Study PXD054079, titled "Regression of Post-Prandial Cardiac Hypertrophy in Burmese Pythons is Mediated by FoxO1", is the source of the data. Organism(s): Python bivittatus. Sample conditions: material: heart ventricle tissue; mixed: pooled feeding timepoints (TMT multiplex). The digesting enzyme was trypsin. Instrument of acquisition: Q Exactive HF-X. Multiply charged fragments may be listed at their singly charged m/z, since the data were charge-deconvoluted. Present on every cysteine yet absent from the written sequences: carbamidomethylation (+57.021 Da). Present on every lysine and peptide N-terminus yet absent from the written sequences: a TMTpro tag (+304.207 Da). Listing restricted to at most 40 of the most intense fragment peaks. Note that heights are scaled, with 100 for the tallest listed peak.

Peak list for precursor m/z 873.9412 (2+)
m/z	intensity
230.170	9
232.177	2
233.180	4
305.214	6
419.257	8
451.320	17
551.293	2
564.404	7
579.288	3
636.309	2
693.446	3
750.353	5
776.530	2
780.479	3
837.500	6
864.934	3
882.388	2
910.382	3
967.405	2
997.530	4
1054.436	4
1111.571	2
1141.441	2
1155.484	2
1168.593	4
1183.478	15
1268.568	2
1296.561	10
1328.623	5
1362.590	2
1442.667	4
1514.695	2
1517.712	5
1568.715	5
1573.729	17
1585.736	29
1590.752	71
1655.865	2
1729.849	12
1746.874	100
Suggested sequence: NCGNCGSEIK
P(correct): 0.99
Modified residues: only the fixed ones
Molecular formula: C58[13C]14H121N17[15N]4O24S2
Calculated monoisotopic mass: 1745.8686 Da
Precursor error: -0.4 ppm
Intensity explained: 57%
Bonds covered: 9 of 9
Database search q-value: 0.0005
Protein match: Actin-binding LIM protein 2 (ABLIM2, A0A9F2R7L3)
Protein's organism: Python bivittatus
Observed mass: 1745.868 Da
Marked peaks:
precursor: 1746.874
y1: 451.320
b8: 1183.478
b9: 1296.561
b1: 419.257
y2: 564.404
y5: 837.500
tag ion: 305.214
y9: 1328.623
b4: 750.353
y8: 1168.593
b7: 1054.436
y6: 997.530
b5: 910.382
y3: 693.446
b2: 579.288
y4: 780.479
precursor-18(2+): 864.934
a5: 882.388
a8: 1155.484
y7: 1111.571
b6: 967.405
a9: 1268.568
a2: 551.293
b3: 636.309